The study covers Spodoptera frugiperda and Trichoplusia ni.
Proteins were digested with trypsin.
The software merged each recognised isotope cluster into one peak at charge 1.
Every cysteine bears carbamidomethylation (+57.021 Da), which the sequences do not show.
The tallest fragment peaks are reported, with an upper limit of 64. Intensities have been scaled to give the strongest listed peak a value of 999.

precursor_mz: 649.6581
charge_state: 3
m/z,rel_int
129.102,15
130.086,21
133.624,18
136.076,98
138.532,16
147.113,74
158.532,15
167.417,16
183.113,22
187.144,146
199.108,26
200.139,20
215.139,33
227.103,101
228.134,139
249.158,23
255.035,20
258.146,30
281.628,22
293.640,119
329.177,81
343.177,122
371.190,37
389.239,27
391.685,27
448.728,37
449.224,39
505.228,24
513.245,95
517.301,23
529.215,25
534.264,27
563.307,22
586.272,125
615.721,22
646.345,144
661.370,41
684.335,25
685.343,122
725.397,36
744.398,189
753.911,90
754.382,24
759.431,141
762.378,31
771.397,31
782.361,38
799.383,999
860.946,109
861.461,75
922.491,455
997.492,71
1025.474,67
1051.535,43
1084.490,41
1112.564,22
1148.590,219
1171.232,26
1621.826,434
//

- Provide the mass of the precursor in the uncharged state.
  Subtract 1.00728 from the m/z and multiply the result by 3: 1945.952 Da.

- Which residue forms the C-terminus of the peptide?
  The residue is lysine (K).

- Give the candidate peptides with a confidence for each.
  HRYEVNPEYIEQLEK
Confidence in the match: near certain, 99%
Other contenders: none in contention

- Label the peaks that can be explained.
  {"799.383": "b6", "922.491": "y7", "1148.590": "y9", "646.345": "y5", "759.431": "y6", "586.272": "b4", "343.177": "b5(2+)", "685.343": "b5", "293.640": "b4(2+)", "227.103": "int(PE)", "136.076": "imm(Y)", "513.245": "b8(2+)", "147.113": "y1", "997.492": "a8", "1025.474": "b8", "1051.535": "y8", "782.361": "b6-NH3", "448.728": "b7(2+)", "771.397": "a6", "258.146": "y2-H2O", "389.239": "y3", "391.685": "b6-NH3(2+)", "199.108": "int(PE-CO)", "517.301": "y4", "130.086": "y1-NH3", "129.102": "y1-H2O"}

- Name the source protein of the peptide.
  CTP synthase (LOC113507725, A0A7E5X1B5, Trichoplusia ni), residues 481 to 495.

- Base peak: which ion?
  m/z: 799.383 | Ion: b6 | Description: the first 6 residues (HRYEVN), charge 1+

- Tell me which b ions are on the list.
  b4, b5, b6, b7 and b8.

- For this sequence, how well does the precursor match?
  The error is -0.5 ppm, given a calculated m/z of 649.6584.